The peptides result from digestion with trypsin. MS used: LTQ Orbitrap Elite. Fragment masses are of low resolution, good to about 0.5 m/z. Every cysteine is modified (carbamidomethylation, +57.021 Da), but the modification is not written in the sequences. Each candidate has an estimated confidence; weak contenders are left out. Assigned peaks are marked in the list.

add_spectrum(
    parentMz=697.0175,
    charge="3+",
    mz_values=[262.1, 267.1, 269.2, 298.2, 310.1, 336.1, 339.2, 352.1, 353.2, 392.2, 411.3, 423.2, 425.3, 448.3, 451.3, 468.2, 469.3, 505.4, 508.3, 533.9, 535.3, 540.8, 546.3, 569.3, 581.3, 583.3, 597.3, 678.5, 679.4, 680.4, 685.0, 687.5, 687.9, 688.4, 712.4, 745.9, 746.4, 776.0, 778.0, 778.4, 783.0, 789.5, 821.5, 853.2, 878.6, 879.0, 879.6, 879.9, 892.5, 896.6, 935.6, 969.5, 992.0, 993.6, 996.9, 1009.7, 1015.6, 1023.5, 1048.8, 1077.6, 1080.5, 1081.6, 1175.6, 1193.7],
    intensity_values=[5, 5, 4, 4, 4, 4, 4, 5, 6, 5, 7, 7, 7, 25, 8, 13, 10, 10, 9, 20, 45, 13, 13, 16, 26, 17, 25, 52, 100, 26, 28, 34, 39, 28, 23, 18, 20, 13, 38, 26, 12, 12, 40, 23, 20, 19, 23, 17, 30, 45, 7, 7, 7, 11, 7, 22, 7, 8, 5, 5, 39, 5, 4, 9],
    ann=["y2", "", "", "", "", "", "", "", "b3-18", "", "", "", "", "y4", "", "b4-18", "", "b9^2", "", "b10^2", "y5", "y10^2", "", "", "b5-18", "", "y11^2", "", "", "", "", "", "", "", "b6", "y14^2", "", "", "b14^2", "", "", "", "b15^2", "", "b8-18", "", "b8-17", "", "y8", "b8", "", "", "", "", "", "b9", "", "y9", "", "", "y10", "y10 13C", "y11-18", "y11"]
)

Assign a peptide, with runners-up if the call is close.
ELQDIIAILGMDELSADDK - 99%

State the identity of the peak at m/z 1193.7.
m/z 1193.7 is y11: the last 11 residues (LGMDELSADDK), charge 1+.